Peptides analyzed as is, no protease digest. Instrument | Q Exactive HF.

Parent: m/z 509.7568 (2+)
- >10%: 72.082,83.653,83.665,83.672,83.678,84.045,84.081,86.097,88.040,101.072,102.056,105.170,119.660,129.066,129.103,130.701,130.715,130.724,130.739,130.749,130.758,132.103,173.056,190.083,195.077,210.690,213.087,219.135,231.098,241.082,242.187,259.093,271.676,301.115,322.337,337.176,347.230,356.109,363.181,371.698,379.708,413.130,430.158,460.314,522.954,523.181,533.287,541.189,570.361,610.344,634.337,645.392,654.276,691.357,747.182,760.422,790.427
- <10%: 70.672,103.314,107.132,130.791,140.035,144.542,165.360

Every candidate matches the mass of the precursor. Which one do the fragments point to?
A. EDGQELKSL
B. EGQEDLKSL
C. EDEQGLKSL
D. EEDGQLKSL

Answer D: EEDGQLKSL. Ion types: b and y; matched: 5 for A, 4 for B, 5 for C and 7 for D.

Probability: 0.99
Fragment ions: 84.045 = imm(E-H2O), 84.081 = imm(K-NH3), 86.097 = imm(L/I), 88.040 = imm(D), 101.072 = imm(Q), 102.056 = a1, 132.103 = y1, 219.135 = y2, 231.098 = a2, 241.082 = b2-H2O, 259.093 = b2, 301.115 = int. DGQ, 347.230 = y3, 356.109 = b3-H2O, 413.130 = b4-H2O, 430.158 = int. EDGQ, 460.314 = y4, 541.189 = b5-H2O, 570.361 = y5-H2O, 645.392 = y6, 654.276 = b6-H2O, 760.422 = y7